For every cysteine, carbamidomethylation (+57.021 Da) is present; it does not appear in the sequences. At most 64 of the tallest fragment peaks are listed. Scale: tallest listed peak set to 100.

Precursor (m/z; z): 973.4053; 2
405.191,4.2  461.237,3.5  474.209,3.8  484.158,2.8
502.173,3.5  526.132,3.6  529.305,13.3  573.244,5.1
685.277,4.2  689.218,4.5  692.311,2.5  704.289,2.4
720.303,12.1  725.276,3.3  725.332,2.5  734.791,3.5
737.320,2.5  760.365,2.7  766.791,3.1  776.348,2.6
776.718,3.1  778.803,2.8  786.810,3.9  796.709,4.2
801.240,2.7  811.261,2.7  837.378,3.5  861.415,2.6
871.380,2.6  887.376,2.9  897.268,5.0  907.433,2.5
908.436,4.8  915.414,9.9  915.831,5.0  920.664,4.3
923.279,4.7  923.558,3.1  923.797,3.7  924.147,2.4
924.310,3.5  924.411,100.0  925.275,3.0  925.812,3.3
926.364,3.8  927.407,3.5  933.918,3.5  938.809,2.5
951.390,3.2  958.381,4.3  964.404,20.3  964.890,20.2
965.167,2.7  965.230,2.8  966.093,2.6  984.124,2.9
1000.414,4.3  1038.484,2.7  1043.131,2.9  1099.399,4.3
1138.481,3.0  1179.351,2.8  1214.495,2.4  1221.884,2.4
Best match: SSSISEEKGDS(ph)DDEKPR (confidence 0.90)
Mods: phosphorylation on S11
Formula: C73H121N22O38P
Share of listed intensity explained: 51%
Organism: Homo sapiens
Precursor neutral mass: 1944.796 Da
Residues the ladder does not order: S1-E7, K8-D10, S11-D13, E14-R17
Peak assignments:
405.191,4.2[?]  461.237,3.5[?]  474.209,3.8[?]  484.158,2.8[?]
502.173,3.5[?]  526.132,3.6[?]  529.305,13.3[y4]  573.244,5.1[b6-H2O]
685.277,4.2[?]  689.218,4.5[?]  692.311,2.5[a7]  704.289,2.4[?]
720.303,12.1[b7]  725.276,3.3[?]  725.332,2.5[?]  734.791,3.5[?]
737.320,2.5[y13-H3PO4++]  760.365,2.7[?]  766.791,3.1[?]  776.348,2.6[?]
776.718,3.1[?]  778.803,2.8[?]  786.810,3.9[?]  796.709,4.2[?]
801.240,2.7[?]  811.261,2.7[?]  837.378,3.5[y15-H3PO4++]  861.415,2.6[?]
871.380,2.6[?]  887.376,2.9[?]  897.268,5.0[?]  907.433,2.5[?]
908.436,4.8[?]  915.414,9.9[?]  915.831,5.0[?]  920.664,4.3[?]
923.279,4.7[?]  923.558,3.1[?]  923.797,3.7[?]  924.147,2.4[?]
924.310,3.5[?]  924.411,100.0[prec-H3PO4++]  925.275,3.0[?]  925.812,3.3[?]
926.364,3.8[y7]  927.407,3.5[?]  933.918,3.5[?]  938.809,2.5[?]
951.390,3.2[?]  958.381,4.3[?]  964.404,20.3[prec-H2O++]  964.890,20.2[prec-NH3++]
965.167,2.7[?]  965.230,2.8[?]  966.093,2.6[?]  984.124,2.9[?]
1000.414,4.3[y9-H3PO4]  1038.484,2.7[?]  1043.131,2.9[?]  1099.399,4.3[?]
1138.481,3.0[?]  1179.351,2.8[?]  1214.495,2.4[?]  1221.884,2.4[?]

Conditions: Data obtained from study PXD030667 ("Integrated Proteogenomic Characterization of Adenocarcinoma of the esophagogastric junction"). This sample is of Homo sapiens origin. Proteins were digested with trypsin. The peptides were measured on autoflex.